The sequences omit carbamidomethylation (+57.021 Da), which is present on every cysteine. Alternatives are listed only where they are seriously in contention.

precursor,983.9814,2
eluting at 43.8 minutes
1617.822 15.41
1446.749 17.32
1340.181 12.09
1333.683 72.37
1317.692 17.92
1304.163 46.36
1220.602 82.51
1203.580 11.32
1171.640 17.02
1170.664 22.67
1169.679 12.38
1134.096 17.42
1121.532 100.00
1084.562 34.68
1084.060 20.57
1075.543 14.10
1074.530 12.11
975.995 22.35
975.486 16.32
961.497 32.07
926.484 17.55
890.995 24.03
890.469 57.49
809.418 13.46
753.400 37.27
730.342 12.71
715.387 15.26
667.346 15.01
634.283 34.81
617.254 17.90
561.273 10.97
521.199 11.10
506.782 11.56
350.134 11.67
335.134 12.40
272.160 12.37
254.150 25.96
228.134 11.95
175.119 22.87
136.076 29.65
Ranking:
- DAYGNLLVCAHGFNFIR - firm, 99%
Modified residues: only the fixed ones
Calculated monoisotopic mass: 1965.9520 Da
Precursor mass error: -1.9 ppm
Species: Homo sapiens
Neutral mass: 1965.948 Da
Labelled peaks:
mz,ion
1121.532,y9
1220.602,y10
1333.683,y11
890.469,y7
753.400,y6
634.283,b6
961.497,y8
136.076,Imm-Y
175.119,y1
617.254,b6-NH3
1617.822,y14
667.346,y11 2+
809.418,y14 2+
730.342,b7-NH3
335.134,int YGN
228.134,int NL
350.134,b3
1203.580,y10-NH3
521.199,b5
561.273,y9 2+

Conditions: Taxon: Homo sapiens. Recorded for this sample: run type: fraction series; strain: Hep3B; material: cells; health: hepatocellular carcinoma; method: Q Exactive, data-dependent LC-MS/MS; fraction: fraction 17. Precursors were fragmented using HCD.